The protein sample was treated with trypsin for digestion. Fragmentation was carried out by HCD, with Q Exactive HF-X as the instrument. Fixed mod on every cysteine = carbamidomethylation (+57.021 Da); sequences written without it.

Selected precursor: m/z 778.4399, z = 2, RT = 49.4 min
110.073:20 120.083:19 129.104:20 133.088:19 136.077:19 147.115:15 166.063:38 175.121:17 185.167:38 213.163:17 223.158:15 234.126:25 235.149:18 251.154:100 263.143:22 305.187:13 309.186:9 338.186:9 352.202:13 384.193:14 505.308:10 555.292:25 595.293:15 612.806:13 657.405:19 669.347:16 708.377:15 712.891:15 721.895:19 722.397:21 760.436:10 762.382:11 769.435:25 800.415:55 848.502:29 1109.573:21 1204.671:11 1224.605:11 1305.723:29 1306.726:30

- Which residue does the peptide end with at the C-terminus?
  That is lysine (K).

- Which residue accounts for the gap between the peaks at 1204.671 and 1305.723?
  It works out to 101.052, which fits threonine (T) (residue mass 101.048).

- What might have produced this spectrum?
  {"IHTDGALPFVTVASK": "99%"}

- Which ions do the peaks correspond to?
  110.073 → imm. H
120.083 → imm. F
129.104 → y1-H2O
147.115 → y1
223.158 → a2
251.154 → b2
305.187 → y3
352.202 → b3
505.308 → y5
595.293 → b6
708.377 → b7
712.891 → y14-H2O++
721.895 → y14++
722.397 → y14++ M+1
769.435 → precursor-H2O++
848.502 → y8
1204.671 → y12
1305.723 → y13
1306.726 → y13 M+1